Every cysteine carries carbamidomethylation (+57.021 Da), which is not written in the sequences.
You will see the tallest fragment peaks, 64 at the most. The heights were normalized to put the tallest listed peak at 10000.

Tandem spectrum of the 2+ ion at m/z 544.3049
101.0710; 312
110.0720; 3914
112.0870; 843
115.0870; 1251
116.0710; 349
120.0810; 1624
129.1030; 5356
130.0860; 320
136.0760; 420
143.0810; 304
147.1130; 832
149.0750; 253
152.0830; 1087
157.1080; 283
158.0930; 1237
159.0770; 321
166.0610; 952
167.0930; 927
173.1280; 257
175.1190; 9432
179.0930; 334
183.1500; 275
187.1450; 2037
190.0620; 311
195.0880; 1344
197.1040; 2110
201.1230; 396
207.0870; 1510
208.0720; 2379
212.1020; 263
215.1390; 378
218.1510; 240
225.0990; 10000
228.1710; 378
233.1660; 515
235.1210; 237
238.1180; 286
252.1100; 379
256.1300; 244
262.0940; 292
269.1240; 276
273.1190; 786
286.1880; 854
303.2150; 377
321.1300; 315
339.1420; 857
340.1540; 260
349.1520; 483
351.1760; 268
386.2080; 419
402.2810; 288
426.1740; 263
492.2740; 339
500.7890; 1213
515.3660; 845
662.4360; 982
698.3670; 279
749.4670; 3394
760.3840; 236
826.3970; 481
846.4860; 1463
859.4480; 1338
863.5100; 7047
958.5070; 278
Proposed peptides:
* SHNSFLVKR	99%
Modifications: none | Chemical formula: C48H78N16O13 | Calculated monoisotopic mass: 1086.5934 Da | Precursor mass error: +1.7 ppm | Bonds covered: 8 of 8 | Protein: Ribosomal eL28/Mak16 domain-containing protein (NCU06210, Q7SBB3) | Location: 17-25 | Organism: Neurospora crassa | Observed mass: 1086.595 Da | Residues whose order the peaks leave open: none
Peaks accounted for:
m/z 175.1190: y1 +R
m/z 303.2150: y2 +K
m/z 402.2810: y3 +V
m/z 515.3660: y4 +L
m/z 662.4360: y5 +F
m/z 749.4670: y6 +S
m/z 863.5100: y7 +N
m/z 500.7890: y8 2+ +H
m/z 225.0990: b2 +SH
m/z 339.1420: b3 +N
m/z 426.1740: b4 +S
m/z 157.1080: y1-H2O
m/z 158.0930: y1-NH3
m/z 286.1880: y2-NH3
m/z 846.4860: y7-NH3
m/z 492.2740: y8-NH3 2+
m/z 207.0870: b2-H2O
m/z 321.1300: b3-H2O
m/z 197.1040: a2
m/z 228.1710: int(VK)
m/z 252.1100: int(HN)
m/z 349.1520: int(NSF)
m/z 110.0720: imm. H
m/z 112.0870: imm. R-NH3
m/z 120.0810: imm. F

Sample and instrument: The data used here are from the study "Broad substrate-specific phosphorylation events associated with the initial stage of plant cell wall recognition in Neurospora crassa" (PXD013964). The sample was prepared from Neurospora crassa. Sample conditions: strain: FGSC 2489; genotype: wild type; medium: Vogel's salts, pre-grown on 2% sucrose; treatment: D-galacturonic acid + L-rhamnose; dose: 1 mM each; time: 2 minute. Digestion of the proteins employed trypsin. For these measurements the instrument was Q Exactive.